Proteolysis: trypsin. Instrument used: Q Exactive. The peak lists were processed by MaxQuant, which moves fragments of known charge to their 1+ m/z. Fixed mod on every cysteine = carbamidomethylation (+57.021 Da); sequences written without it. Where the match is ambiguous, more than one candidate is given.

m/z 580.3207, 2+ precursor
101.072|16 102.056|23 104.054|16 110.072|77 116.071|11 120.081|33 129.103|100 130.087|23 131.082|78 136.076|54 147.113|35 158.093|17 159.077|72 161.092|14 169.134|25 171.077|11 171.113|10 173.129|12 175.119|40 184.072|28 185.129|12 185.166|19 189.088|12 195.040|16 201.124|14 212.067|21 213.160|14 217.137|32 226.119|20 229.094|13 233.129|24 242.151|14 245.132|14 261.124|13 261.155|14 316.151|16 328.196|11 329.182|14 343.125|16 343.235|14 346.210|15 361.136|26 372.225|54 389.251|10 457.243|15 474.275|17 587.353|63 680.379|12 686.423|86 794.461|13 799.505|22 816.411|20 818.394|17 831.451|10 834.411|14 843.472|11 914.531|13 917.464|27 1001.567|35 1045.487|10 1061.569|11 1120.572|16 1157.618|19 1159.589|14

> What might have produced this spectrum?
{"SASDIVLQQAK": "confident"}

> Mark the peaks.
  129.103 y1-H2O
  686.423 y6
  131.082 a2
  159.077 b2
  587.353 y5
  1001.567 y9
  147.113 y1
  361.136 b4
  130.087 y1-NH3
  799.505 y7
  343.125 b4-H2O
  101.072 imm. Q
  316.151 int. SDI
  457.243 y4-NH3
  346.210 y3
  201.124 y2-NH3
  329.182 y3-NH3
  914.531 y8
  328.196 y3-H2O

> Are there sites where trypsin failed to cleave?
Zero.

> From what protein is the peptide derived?
Cytoplasmic dynein 2 heavy chain 1 (Tb04.5D20.720, D6XEZ2), residues 3831 to 3841; the same sequence is also encoded elsewhere (other genes: 1).

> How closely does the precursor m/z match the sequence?
The calculated value is m/z 580.3195, and the resulting error is +2.1 ppm.

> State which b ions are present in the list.
b2 and b4.